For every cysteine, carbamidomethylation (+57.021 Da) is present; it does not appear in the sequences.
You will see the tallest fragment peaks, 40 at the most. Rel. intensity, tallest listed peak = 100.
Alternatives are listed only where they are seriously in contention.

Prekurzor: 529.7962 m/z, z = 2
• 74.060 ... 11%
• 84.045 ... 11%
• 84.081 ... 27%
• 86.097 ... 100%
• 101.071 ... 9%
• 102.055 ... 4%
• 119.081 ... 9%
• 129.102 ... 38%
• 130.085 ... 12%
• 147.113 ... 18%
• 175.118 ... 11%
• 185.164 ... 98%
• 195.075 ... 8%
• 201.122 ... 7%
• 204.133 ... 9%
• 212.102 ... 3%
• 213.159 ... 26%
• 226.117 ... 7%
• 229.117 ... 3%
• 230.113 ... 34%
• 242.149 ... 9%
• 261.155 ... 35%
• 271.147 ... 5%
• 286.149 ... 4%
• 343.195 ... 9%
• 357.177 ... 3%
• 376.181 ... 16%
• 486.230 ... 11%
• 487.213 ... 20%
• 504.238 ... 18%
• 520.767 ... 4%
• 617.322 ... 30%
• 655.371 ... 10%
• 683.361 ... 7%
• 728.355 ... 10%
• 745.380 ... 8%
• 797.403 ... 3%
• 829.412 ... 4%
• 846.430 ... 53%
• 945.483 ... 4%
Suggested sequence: LVTQIQDNK - 99%
Modified residues: none
Molecular formula: C45H79N13O16
Calculated mass: 1057.5768 Da
Explained intensity: 87%
Backbone bonds with an ion: 7 of 8
Source protein: TOM40 (MEDL_61883, A0A8S3UX57)
Location: 148-156
Species: Mytilus edulis
Order not shown by the fragments: L1-V2
Fragment ions:
mz,ion
147.11,y1
261.16,y2
376.18,y3
504.24,y4
617.32,y5
745.38,y6
846.43,y7
213.16,b2
129.10,y1-H2O
130.09,y1-NH3
486.23,y4-H2O
487.21,y4-NH3
728.36,y6-NH3
185.16,a2
201.12,internal-VT
212.10,internal-TQ-H2O
230.11,internal-TQ
242.15,internal-QI
343.20,internal-TQI
357.18,internal-IQD
74.06,Imm-T
84.05,Imm-Q-NH3
84.08,Imm-K-NH3
86.10,Imm-L/I
101.07,Imm-Q

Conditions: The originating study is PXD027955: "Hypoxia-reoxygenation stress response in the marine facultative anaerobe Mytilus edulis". Material from Mytilus edulis was analysed. Conditions of this sample: material: digestive gland mitochondria; extract: phosphoprotein enrichment; treatment: normoxic control. The protease used was trypsin. The data come from Q Exactive.